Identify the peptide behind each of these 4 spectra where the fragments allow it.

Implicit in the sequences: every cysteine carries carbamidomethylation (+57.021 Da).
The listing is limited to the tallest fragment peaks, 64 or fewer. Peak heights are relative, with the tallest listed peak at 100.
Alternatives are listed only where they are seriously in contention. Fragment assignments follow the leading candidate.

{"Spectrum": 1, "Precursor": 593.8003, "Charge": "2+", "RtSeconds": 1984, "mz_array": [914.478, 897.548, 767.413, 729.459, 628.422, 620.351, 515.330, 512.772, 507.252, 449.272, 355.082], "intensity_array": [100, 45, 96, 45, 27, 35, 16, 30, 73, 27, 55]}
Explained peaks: 507.252 -> y4+; 620.351 -> y5+ +I; 767.413 -> y6+ +F; 914.478 -> y7+ +F; 512.772 -> y8-H2O++
Interpretation: GSQFFICTVK
Match confidence: 90%
Molecular formula: C54H83N13O15S

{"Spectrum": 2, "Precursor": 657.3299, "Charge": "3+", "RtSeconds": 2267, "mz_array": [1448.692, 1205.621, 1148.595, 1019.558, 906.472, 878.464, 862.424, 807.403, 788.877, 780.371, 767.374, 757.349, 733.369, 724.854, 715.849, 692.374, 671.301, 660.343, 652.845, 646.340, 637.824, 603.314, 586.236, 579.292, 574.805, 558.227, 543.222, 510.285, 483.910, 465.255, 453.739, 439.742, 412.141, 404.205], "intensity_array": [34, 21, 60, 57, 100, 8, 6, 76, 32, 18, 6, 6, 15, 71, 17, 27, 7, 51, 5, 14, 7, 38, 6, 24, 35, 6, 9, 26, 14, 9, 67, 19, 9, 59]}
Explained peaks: no ion series assigned
Interpretation: no confident match

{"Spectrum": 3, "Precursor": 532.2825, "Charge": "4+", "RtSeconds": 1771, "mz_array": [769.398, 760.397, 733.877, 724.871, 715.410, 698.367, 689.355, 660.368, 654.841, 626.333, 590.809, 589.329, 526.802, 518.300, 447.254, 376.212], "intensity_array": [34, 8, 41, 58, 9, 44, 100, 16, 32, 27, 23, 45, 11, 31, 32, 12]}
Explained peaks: 376.212 -> y3+ +TQK; 447.254 -> y4+ +A; 518.300 -> y5+ +A; 589.329 -> y6+ +A; 660.368 -> y7+ +A; 590.809 -> b10++; 626.333 -> b11++ +A; 654.841 -> b12++ +G; 698.367 -> b13++ +S; 733.877 -> b14++ +A; 769.398 -> b15++ +A; 689.355 -> b13-H2O++; 724.871 -> b14-H2O++; 760.397 -> b15-H2O++
Interpretation: LK[Methyl]SLEELHSEAGSAAAAATQK
Match confidence: 10%
Alternatives: LKSLE[Methyl]ELHSEAGSAAAAATQK 10%; LKSLEE[Methyl]LHSEAGSAAAAATQK 10%; LKSLEELHSE[Methyl]AGSAAAAATQK 10%

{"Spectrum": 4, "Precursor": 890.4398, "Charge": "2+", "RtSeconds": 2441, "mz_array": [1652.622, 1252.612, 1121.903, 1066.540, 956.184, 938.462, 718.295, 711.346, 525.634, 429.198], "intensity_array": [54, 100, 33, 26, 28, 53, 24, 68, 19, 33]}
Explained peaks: 711.346 -> y5+; 1066.540 -> y8+ +QNL; 1252.612 -> y9+ +W; 429.198 -> b4+
Interpretation: LAEDVWQNLPFEYR
Match confidence: 90%
Molecular formula: C83H118N20O24

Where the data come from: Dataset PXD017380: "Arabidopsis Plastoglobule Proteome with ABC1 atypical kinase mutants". Sample: Arabidopsis thaliana. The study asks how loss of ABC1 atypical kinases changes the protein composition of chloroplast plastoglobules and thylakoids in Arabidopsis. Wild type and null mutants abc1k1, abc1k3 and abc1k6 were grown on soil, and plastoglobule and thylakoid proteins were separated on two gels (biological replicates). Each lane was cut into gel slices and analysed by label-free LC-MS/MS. Thylakoids pelleted from leaf homogenate; plastoglobules released by sonication and floated on sucrose, lyophilized; SDS-PAGE, lanes cut into 7 or 9 slices, in-gel trypsin digestion; label-free nano-LC-MS/MS on Q Exactive. Enzyme: trypsin. The data come from Q Exactive.